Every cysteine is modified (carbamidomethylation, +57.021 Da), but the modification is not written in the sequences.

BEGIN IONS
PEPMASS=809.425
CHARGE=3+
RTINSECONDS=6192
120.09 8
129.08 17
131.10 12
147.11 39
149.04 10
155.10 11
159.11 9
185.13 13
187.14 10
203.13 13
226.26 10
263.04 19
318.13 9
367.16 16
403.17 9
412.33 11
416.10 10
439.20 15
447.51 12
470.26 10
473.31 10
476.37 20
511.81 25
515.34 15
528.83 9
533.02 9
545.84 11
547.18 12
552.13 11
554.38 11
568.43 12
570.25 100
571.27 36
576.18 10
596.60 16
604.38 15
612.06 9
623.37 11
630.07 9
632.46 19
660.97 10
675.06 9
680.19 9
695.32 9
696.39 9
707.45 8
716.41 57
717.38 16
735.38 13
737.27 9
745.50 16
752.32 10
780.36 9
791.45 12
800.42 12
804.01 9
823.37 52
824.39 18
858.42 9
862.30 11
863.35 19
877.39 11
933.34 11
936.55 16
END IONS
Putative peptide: MHAVGGAAGAAGALAGLGGLPGVPGPDGK - 99%
Modified residues: none; Elemental formula: C105H172N32O32S; Calculated mass: 2425.2536 Da; Bonds covered: 12 of 28; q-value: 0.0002; Neutral mass: 2425.253 Da; Stretches of unproven order: M1-V4, G5-A8, A10-G12, A15-G16, L17-G19, L20-V23, P26-G28
Assignments: 570.25 -> y6 | 823.37 -> y9 or b10 | 147.11 -> y1 | 571.27 -> y6 iso1 | 511.81 -> b13++ | 476.37 -> b12++ | 632.46 -> b16++ | 129.08 -> y1-H2O | 936.55 -> y10 | 439.20 -> b4 | 568.43 -> b14++ | 412.33 -> b10++ or y9++ | 752.32 -> b9 | 416.10 -> y4 | 473.31 -> y5 | 187.14 -> y2-NH3 | 695.32 -> b8

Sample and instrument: Sample organism: Mus musculus. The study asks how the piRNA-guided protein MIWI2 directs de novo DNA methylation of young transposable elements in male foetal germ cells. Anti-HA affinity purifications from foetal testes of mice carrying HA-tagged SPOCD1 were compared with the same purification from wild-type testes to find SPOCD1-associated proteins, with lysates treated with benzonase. E16.5 foetal testes (50 per replicate) lysed hypotonically, benzonase-treated, anti-HA magnetic bead IP, Rapigest elution, trypsin digestion, STAGE-tip desalting; nanoLC (50 cm EasySpray) on Orbitrap Fusion Lumos, label-free DDA. Sample conditions: material: foetal testis; time: embryonic day 16.5; genotype: Spocd1 HA-tagged (Spocd1HA/+); treatment: benzonase; extract: anti-HA immunoprecipitation. The enzyme used for digestion was trypsin. Tandem mass spectra were obtained on Orbitrap Fusion Lumos by means of HCD fragmentation. Fragments were measured at unit resolution, so match them within 0.5 m/z.